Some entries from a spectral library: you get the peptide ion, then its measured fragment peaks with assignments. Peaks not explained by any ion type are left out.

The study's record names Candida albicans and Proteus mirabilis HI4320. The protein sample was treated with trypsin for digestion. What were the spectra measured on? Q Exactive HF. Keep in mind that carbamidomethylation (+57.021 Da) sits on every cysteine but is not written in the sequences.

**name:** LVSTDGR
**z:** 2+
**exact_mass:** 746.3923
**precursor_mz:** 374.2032
m/z  I  ion
158.092  23  y1-NH3
175.119  33  y1
185.165  88  a2
213.161  11  b2
215.114  14  y2-NH3
232.140  100  y2
535.247  85  y5
634.310  17  y6
//
Match probability: 0.95

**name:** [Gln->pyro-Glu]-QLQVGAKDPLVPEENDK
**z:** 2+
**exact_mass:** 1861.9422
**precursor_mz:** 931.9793
m/z  I  ion
129.102  51  y1-H2O
130.086  13  y1-NH3
147.113  17  y1
197.127  13  a2
227.101  22  int. PE
244.128  10  y2-H2O
262.139  20  y2
353.181  97  b3
356.147  14  int. PEE
372.190  17  int. GAKD
376.182  24  y3
452.252  14  b4
470.188  14  int. PEEN
487.213  12  y4-H2O
505.228  15  y4
509.270  42  b5
585.212  20  int. PEEND
714.304  11  y6-NH3
731.323  100  y6
823.423  30  b8
1040.513  19  y9
//
Match probability: 0.99

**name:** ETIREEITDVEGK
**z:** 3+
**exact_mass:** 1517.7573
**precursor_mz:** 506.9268
m/z  I  ion
129.103  100  y1-H2O
130.087  32  y1-NH3
147.113  47  y1
186.124  21  y2-H2O
187.108  30  y2-NH3
204.134  92  y2
315.167  52  b5++
316.153  14  y3-NH3
333.175  35  y3
397.180  10  int. REE-H2O
415.193  14  int. REE
432.245  38  y4
482.272  39  b4-H2O
547.270  32  y5
611.314  45  b5-H2O
648.322  40  y6
730.370  16  a6
740.358  85  b6-H2O
758.369  21  b6
853.437  11  b7-H2O
//
Match probability: 0.98